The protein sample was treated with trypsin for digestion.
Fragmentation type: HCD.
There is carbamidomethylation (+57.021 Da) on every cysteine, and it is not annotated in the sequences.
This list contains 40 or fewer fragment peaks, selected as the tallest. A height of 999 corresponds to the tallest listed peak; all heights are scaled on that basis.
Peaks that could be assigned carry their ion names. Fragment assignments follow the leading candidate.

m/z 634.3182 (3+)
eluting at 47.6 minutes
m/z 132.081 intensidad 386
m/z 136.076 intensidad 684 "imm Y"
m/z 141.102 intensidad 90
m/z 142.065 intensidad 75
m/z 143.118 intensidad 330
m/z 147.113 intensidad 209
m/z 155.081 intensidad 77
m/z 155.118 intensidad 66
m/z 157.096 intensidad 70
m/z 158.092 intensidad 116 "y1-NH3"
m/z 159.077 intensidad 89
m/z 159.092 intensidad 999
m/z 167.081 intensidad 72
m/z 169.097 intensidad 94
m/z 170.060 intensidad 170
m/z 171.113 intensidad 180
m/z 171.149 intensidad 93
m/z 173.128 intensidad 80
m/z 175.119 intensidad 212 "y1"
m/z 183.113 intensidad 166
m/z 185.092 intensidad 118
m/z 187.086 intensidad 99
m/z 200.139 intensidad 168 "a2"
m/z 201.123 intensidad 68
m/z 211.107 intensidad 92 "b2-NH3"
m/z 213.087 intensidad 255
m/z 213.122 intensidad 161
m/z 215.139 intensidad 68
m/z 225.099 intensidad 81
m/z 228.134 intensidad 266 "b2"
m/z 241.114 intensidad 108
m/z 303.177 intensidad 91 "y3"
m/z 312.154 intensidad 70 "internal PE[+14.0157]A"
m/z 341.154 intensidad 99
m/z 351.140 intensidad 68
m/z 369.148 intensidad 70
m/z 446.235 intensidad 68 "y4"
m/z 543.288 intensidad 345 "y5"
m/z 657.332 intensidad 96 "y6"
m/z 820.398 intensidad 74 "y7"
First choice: LNIGPSSSPDIYNPE[+14.0157]AGR
Match probability: 40%